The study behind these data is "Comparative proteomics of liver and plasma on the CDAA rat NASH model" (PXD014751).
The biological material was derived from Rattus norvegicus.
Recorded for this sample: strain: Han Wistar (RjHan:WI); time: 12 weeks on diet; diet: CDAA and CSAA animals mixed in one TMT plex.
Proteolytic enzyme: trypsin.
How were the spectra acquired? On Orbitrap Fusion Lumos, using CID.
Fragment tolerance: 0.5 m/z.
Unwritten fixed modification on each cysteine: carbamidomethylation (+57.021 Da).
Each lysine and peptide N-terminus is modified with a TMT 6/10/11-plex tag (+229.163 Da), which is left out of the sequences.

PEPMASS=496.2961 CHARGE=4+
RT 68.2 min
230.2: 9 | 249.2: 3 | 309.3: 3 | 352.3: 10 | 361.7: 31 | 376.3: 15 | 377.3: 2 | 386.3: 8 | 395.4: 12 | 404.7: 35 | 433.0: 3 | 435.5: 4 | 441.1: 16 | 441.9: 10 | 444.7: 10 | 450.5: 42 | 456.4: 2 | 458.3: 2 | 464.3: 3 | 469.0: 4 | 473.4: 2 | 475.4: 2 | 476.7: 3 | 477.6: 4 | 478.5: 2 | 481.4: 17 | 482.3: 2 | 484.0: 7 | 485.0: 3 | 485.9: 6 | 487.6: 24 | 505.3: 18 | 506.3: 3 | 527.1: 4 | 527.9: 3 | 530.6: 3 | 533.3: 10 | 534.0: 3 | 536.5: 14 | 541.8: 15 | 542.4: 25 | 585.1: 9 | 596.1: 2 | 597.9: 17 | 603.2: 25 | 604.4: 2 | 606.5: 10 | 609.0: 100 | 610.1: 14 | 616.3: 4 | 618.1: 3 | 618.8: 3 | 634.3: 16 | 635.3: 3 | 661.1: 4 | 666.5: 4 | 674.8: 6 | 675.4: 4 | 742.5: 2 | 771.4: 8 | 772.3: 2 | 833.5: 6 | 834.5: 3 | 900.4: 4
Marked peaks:
376.3	y1 +K
505.3	y2 +E
634.3	y3 +E
771.4	y4 +H
900.4	y5 +E
742.5	y8^2+ +PKE
541.8	b5^2+
361.7	b5^3+
606.5	b6^2+ +E
404.7	b6^3+
536.5	b9^3+ +HEE
616.3	y3-H2O
481.4	b2-H2O
450.5	b7^3+ or y5^2+
597.9	b6-NH3^2+ or b6-H2O^2+
377.3	y1 isotope
506.3	y2 isotope
635.3	y3 isotope
772.3	y4 isotope
Peptide call: RLPKEEHEEK (confidence 99%)
Modifications: only the fixed ones; Elemental formula: C79[13C]12H151N20[15N]3O25; Theoretical neutral mass: 1981.1565 Da; Precursor mass error: -0.6 ppm; Share of listed intensity explained: 40%; Cleavages seen: 6 of 9; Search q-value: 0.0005; Observed mass: 1981.155 Da